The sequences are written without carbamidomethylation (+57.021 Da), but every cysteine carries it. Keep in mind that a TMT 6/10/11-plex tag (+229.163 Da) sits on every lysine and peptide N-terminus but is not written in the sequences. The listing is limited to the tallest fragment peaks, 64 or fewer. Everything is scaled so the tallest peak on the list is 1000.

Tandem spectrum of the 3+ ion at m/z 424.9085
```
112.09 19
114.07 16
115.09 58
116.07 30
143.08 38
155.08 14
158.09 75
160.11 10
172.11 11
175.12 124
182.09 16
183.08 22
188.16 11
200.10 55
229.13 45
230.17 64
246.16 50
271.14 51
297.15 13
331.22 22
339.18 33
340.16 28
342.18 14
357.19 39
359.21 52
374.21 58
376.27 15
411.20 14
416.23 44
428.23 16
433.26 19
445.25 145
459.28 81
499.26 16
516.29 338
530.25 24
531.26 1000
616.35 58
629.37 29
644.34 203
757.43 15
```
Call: EGDLIAAQAR
Confidence: 99%
Theoretical neutral mass: 1271.7037 Da; Precursor error: +0.0 ppm; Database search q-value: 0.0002; From protein: Prelamin-A/C (LMNA, P02545); Position in protein: 124-133; Order not fixed by the main ion series: none
Fragment assignments:
| m/z | ion |
|---|---|
| 112.09 | immonium R-NH3 |
| 115.09 | internal-AA-CO |
| 143.08 | internal-AA |
| 158.09 | y1-NH3 |
| 172.11 | internal-AQ-CO |
| 175.12 | y1 |
| 200.10 | internal-AQ |
| 229.13 | y2-NH3 |
| 230.17 | whole tag |
| 246.16 | y2 |
| 271.14 | internal-AAQ |
| 331.22 | a1 |
| 342.18 | internal-AAQA |
| 357.19 | y3-NH3 |
| 359.21 | b1 |
| 374.21 | y3 |
| 416.23 | b2 |
| 428.23 | y4-NH3 |
| 445.25 | y4 |
| 499.26 | y5-NH3 |
| 516.29 | y5 |
| 531.26 | b3 |
| 616.35 | a4 |
| 629.37 | y6 |
| 644.34 | b4 |
| 757.43 | b5 |

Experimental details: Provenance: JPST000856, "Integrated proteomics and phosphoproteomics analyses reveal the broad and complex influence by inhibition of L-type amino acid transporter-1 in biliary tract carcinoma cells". The origin of the sample is Homo sapiens. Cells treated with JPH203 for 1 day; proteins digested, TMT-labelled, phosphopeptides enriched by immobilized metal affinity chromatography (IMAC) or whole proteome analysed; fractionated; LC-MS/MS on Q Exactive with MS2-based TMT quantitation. Sample conditions: strain: KKU-100; material: biliary tract cancer cells; extract: whole proteome. For digestion, trypsin was used. Tandem mass spectra were obtained on Q Exactive.